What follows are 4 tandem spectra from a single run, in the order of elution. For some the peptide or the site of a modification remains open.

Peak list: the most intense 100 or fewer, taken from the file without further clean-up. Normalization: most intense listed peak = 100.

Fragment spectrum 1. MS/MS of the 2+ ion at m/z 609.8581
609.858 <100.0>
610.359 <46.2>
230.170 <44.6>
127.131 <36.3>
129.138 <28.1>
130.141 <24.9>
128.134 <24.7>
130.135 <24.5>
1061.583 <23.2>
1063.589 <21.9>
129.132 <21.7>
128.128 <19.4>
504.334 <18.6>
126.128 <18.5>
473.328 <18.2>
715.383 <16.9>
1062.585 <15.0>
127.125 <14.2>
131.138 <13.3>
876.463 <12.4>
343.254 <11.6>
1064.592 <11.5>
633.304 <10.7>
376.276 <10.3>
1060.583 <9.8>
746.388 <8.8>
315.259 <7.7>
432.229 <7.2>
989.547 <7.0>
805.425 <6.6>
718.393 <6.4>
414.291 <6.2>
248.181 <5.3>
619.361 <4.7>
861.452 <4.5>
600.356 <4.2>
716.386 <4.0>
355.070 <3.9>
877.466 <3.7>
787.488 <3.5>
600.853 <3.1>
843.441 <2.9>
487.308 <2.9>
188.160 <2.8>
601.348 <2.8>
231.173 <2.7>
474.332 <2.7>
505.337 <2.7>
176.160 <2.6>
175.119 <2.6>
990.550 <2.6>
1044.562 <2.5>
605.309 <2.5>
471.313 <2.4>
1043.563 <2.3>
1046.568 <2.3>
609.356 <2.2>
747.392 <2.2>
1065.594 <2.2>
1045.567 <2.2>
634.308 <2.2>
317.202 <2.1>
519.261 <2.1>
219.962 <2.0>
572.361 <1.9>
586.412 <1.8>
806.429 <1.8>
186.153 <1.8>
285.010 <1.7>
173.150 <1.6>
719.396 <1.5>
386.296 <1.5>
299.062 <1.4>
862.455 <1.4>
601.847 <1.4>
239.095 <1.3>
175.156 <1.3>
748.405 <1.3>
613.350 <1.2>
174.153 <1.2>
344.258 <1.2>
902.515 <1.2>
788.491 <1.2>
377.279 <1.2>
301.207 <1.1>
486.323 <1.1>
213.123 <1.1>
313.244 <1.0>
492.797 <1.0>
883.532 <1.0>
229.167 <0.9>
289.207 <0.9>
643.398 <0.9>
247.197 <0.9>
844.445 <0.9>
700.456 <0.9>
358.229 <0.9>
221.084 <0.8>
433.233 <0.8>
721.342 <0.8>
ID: (+229.16)-LAGEDQK(+229.16) 85%
Peak annotations:
609.858: prec^2+
610.359: prec^2+ M+1
230.170: cleaved tag
127.131: reporter ion
129.138: reporter ion
130.141: reporter ion
128.134: reporter ion
130.135: reporter ion
129.132: reporter ion
128.128: reporter ion
504.334: y2
126.128: reporter ion
715.383: b5
127.125: reporter ion
131.138: reporter ion
876.463: y6
343.254: b1
376.276: y1
315.259: a1
805.425: y5
414.291: b2
619.361: y3
600.356: b4
716.386: b5 M+1
877.466: y6 M+1
843.441: b6
487.308: y2-NH3
601.348: y3-H2O
231.173: cleaved tag M+1
505.337: y2 M+1
471.313: b3
572.361: a4
806.429: y5 M+1
386.296: a2
748.405: y4
344.258: b1 M+1
377.279: y1 M+1
486.323: y2-H2O
844.445: b6 M+1

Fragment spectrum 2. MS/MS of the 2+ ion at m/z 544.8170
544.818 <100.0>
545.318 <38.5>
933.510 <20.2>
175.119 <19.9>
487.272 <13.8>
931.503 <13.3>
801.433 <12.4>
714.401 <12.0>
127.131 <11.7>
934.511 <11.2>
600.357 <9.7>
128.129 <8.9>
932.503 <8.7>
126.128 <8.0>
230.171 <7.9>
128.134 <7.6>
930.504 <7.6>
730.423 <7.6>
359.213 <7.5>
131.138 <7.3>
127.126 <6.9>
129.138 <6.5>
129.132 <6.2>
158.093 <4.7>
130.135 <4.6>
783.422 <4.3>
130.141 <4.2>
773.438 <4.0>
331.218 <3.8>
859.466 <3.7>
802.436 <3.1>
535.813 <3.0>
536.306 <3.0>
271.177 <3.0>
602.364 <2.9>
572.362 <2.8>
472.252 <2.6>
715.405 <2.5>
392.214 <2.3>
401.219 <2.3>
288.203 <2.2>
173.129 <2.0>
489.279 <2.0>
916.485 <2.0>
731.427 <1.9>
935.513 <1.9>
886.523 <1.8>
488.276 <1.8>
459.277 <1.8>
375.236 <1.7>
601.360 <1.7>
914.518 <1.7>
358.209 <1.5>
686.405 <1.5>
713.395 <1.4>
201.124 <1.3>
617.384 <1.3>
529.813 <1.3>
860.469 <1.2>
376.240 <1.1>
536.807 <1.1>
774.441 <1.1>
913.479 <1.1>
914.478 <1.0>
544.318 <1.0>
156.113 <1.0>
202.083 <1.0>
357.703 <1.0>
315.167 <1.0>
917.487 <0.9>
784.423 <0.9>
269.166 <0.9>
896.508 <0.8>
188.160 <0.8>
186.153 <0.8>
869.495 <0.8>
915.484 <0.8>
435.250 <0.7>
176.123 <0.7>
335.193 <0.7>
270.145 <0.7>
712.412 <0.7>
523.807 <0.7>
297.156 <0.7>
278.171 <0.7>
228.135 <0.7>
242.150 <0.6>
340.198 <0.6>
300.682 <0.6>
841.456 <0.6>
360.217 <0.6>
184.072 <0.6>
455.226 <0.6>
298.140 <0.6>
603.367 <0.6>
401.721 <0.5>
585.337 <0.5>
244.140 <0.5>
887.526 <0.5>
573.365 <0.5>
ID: (+229.16)-EGAINSLR 60%
Peak annotations:
544.818: prec^2+
545.318: prec^2+ M+1
175.119: y1
487.272: b3
801.433: b6
714.401: b5
127.131: reporter ion
600.357: b4
128.129: reporter ion
126.128: reporter ion
230.171: cleaved tag
128.134: reporter ion
730.423: y7
359.213: b1
131.138: reporter ion
127.126: reporter ion
129.138: reporter ion
129.132: reporter ion
158.093: y1-NH3
130.135: reporter ion
783.422: b6-H2O
130.141: reporter ion
773.438: a6
331.218: a1
802.436: b6 M+1
535.813: prec-H2O^2+
536.306: prec-NH3^2+
271.177: y2-NH3
602.364: y5
572.362: a4
472.252: y4-NH3
715.405: b5 M+1
288.203: y2
173.129: int(SL-CO)
489.279: y4
731.427: y7 M+1
886.523: a7
488.276: b3 M+1
459.277: a3
375.236: y3
601.360: b4 M+1
914.518: b7
358.209: y3-NH3
686.405: a5
713.395: y7-NH3
201.124: int(SL)
536.807: prec-NH3^2+ M+1
774.441: a6 M+1
202.083: int(NS)
315.167: int(INS)
784.423: b6-H2O M+1
896.508: b7-H2O
176.123: y1 M+1
712.412: y7-H2O
297.156: int(INS-H2O)
228.135: int(IN)
242.150: int(GAI)
360.217: b1 M+1
184.072: int(NS-H2O)
603.367: y5 M+1
585.337: y5-NH3
887.526: a7 M+1
573.365: a4 M+1

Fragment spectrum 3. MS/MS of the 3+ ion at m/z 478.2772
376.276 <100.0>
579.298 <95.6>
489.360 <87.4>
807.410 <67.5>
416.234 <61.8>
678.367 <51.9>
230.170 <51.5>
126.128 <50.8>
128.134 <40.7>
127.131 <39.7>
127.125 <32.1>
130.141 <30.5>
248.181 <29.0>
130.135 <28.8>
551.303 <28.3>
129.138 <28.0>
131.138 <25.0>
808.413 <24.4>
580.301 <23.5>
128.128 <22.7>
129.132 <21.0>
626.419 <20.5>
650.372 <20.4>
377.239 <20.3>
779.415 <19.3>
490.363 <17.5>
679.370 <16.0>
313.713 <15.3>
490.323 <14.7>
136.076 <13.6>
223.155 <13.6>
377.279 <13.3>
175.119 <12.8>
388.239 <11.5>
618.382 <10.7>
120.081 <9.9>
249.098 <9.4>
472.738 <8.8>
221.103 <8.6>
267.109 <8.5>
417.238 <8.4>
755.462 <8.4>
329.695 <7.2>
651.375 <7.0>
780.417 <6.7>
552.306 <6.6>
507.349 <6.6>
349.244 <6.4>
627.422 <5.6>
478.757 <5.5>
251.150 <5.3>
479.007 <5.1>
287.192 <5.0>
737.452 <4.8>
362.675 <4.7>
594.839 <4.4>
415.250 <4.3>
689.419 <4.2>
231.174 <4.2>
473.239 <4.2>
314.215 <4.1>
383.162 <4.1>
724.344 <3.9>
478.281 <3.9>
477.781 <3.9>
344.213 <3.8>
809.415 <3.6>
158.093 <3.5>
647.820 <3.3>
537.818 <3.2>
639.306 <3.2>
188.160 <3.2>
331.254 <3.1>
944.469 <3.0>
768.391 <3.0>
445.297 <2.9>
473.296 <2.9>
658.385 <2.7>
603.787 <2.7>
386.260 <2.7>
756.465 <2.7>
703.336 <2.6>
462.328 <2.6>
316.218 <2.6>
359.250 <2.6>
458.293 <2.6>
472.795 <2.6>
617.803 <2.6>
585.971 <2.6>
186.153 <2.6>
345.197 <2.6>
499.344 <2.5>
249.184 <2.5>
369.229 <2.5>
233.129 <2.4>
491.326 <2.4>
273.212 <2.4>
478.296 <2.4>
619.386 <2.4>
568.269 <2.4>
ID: (+229.16)-GYELDHLK(+229.16) 45%
Peak annotations:
376.276: y1
579.298: b3
489.360: y2
807.410: b5
230.170: cleaved tag
126.128: reporter ion
128.134: reporter ion
127.131: reporter ion
127.125: reporter ion
130.141: reporter ion
130.135: reporter ion
551.303: a3
129.138: reporter ion
131.138: reporter ion
808.413: b5 M+1
580.301: b3 M+1
128.128: reporter ion
129.132: reporter ion
626.419: y3
779.415: a5
490.363: y2 M+1
313.713: y3^2+
136.076: imm. Y
223.155: int(HL-CO)
377.279: y1 M+1
472.738: b6^2+
780.417: a5 M+1
552.306: a3 M+1
627.422: y3 M+1
251.150: int(HL)
287.192: b1
231.174: cleaved tag M+1
473.239: b6^2+ M+1
314.215: y3^2+ M+1
478.281: prec^3+
809.415: b5 M+2
944.469: b6
359.250: y1-NH3

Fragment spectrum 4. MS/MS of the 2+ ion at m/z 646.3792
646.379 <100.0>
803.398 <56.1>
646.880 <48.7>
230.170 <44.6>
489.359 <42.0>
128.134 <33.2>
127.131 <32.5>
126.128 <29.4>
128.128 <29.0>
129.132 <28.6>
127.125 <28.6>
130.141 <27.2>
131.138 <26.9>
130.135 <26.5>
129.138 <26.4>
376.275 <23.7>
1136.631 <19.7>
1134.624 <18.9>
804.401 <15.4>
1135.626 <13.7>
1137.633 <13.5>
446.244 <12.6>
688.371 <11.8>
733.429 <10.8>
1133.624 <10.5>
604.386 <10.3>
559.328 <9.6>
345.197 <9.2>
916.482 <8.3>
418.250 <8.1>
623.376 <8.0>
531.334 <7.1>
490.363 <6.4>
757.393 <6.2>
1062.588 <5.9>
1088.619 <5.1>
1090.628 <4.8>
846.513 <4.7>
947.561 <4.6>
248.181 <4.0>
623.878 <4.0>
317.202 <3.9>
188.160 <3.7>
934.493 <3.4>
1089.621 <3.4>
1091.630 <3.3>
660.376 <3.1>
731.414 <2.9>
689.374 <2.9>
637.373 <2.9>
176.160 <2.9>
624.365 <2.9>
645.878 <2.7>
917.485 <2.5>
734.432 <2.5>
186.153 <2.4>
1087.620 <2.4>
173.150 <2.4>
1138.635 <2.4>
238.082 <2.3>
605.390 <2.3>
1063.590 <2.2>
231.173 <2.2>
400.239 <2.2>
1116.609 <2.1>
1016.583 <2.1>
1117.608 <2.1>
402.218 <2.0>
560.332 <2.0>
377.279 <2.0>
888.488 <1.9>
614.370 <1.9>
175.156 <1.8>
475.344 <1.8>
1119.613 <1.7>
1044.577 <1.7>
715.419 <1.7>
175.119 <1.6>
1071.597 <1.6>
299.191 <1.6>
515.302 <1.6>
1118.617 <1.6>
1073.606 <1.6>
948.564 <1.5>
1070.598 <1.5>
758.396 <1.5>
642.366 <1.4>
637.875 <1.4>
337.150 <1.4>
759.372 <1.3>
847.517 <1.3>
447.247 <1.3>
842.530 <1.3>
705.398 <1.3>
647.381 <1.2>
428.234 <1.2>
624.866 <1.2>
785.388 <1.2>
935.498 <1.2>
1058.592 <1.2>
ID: (+229.16)-DTLEEVK(+229.16) 85%
Peak annotations:
646.379: prec^2+
646.880: prec^2+ M+1
230.170: cleaved tag
128.134: reporter ion
127.131: reporter ion
126.128: reporter ion
128.128: reporter ion
129.132: reporter ion
127.125: reporter ion
130.141: reporter ion
131.138: reporter ion
130.135: reporter ion
129.138: reporter ion
376.275: y1
446.244: b2
688.371: b4
733.429: y4
604.386: y3
559.328: b3
345.197: b1
916.482: b6
418.250: a2
531.334: a3
846.513: y5
947.561: y6
317.202: a1
660.376: a4
689.374: b4 M+1
637.373: prec-H2O^2+
917.485: b6 M+1
734.432: y4 M+1
605.390: y3 M+1
231.173: cleaved tag M+1
560.332: b3 M+1
377.279: y1 M+1
888.488: a6
475.344: y2
715.419: y4-H2O
948.564: y6 M+1
637.875: prec-H2O^2+ M+1
847.517: y5 M+1
447.247: b2 M+1
647.381: prec^2+ M+2
428.234: b2-H2O

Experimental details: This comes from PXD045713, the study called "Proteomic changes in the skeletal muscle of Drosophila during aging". Material from Drosophila melanogaster was analysed. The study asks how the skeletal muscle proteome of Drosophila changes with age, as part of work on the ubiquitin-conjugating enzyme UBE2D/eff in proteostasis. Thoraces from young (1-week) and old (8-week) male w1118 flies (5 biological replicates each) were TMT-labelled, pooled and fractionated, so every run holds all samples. Conditions of this sample: run type: fraction series; strain: w1118; material: thorax (skeletal muscle), male; mixed conditions: age 1 week and 8 weeks; fraction: 11. Digestion: trypsin. Which instrument and fragmentation? Orbitrap Fusion and HCD.